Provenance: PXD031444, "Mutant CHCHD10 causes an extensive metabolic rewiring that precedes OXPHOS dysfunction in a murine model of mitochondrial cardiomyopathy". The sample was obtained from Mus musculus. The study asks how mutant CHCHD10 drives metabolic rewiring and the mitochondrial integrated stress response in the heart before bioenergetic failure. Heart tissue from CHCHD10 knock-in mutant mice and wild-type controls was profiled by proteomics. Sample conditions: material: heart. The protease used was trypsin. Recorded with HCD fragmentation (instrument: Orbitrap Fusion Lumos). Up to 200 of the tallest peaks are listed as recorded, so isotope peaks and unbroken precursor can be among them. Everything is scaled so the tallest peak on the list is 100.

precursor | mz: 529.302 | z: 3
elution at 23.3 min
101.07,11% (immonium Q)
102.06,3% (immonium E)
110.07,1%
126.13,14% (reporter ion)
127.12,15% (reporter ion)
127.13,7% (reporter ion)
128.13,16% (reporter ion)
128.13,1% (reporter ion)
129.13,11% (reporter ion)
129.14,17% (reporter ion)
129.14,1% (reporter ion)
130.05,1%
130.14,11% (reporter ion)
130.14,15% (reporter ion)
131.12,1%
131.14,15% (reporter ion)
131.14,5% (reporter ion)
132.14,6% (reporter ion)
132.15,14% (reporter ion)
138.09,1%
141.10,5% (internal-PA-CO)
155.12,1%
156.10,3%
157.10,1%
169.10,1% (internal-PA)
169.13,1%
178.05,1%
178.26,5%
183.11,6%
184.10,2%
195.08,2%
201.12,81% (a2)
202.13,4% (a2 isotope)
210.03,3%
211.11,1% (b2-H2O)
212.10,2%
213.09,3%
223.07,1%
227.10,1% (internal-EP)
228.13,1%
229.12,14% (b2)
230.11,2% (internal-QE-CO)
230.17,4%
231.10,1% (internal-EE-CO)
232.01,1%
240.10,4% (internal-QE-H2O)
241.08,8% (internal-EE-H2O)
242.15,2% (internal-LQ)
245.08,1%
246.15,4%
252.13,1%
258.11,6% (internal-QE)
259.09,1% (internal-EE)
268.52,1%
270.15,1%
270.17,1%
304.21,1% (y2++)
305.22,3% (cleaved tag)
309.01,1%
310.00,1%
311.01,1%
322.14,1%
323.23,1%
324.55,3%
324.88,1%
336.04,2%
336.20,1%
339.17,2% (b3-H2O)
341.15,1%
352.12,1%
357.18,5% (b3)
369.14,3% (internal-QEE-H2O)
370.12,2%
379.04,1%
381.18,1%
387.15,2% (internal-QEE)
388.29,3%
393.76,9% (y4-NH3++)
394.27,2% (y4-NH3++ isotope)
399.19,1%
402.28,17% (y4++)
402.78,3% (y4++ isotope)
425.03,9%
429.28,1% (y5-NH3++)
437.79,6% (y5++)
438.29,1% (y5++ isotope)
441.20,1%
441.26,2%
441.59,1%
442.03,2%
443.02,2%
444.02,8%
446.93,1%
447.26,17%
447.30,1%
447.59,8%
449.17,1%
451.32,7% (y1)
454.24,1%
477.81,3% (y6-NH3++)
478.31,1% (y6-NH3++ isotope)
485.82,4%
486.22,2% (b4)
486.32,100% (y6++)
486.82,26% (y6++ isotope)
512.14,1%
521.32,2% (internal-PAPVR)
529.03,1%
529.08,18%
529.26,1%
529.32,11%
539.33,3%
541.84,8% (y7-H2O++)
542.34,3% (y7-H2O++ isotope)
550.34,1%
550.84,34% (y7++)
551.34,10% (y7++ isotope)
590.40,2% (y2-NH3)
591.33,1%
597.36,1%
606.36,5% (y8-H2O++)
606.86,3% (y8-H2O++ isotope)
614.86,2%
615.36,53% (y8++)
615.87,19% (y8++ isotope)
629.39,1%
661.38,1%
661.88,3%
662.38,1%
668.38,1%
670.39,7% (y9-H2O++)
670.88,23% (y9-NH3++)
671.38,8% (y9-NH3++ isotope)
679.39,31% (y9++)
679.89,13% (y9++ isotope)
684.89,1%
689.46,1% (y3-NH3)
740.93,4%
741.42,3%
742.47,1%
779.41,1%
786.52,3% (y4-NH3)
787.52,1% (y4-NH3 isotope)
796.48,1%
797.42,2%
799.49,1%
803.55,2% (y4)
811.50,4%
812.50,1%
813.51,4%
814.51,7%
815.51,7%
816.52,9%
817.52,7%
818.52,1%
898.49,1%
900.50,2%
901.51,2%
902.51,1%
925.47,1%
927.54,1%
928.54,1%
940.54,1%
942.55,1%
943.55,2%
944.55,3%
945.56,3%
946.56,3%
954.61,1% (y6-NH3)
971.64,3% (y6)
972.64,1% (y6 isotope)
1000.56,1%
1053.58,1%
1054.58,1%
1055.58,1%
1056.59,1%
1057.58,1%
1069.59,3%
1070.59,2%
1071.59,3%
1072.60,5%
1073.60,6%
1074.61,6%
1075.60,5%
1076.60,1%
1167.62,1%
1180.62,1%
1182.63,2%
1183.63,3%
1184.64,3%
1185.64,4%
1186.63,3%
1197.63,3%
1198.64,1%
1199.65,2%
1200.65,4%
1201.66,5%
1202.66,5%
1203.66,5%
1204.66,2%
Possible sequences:
* DLQEEPAPVRK[TMTpro] (confidence 99%)
Mods: a TMTpro tag on K11 | Matched intensity: 68% | Bond coverage: 8 of 10 | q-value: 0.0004 | Protein: Leucine-rich PPR motif-containing protein, mitochondrial (Lrpprc, Q6PB66) | Position in protein: 67-77 | Organism: Mus musculus